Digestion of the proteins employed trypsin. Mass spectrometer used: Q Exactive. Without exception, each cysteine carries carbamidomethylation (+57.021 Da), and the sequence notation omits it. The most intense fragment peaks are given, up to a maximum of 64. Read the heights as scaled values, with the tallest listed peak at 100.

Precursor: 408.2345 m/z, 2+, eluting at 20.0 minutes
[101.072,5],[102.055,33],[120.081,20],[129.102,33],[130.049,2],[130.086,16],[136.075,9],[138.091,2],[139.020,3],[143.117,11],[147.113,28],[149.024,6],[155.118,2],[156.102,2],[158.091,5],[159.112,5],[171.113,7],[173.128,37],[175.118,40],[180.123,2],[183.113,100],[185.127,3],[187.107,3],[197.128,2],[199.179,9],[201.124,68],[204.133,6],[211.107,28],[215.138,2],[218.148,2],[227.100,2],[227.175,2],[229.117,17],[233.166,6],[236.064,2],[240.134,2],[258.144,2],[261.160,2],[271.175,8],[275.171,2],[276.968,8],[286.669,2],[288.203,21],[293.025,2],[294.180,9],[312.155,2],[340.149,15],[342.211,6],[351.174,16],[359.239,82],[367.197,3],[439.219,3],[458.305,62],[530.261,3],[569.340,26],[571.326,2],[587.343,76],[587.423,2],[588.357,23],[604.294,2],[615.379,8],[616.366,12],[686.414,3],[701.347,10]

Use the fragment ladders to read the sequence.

Precursor neutral mass is 814.454 Da (m/z 408.2345, charge state 2+).

y series, reading in from the C-terminus, initial value water plus a proton (19.018):
y1 175.118: +156.100 = R
y2 288.203: +113.085 = L/I
y3 359.239: +71.036 = A
y4 458.305: +99.066 = V
y5 587.343: +129.038 = E
y6 686.414: +99.071 = V
Remainder from the last y ion to MH+: 129.05 = E

Matched peptide: EVEVALR. Calculated mass: 814.455 Da. The mass differences alone cannot distinguish L from I.

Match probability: 99%
Peak labels: y1 175.118, y2 288.203, y3 359.239, y4 458.305, y5 587.343, y5(2+) 294.180, y6 686.414, b2 229.117, y1-17 158.091, y2-17 271.175, y3-17 342.211, y5-18 569.340, b2-18 211.107, b3-18 340.149, b4-18 439.219, a1 102.055, a2 201.124, internal VA-28 143.117, internal VA 171.113, internal AL 185.127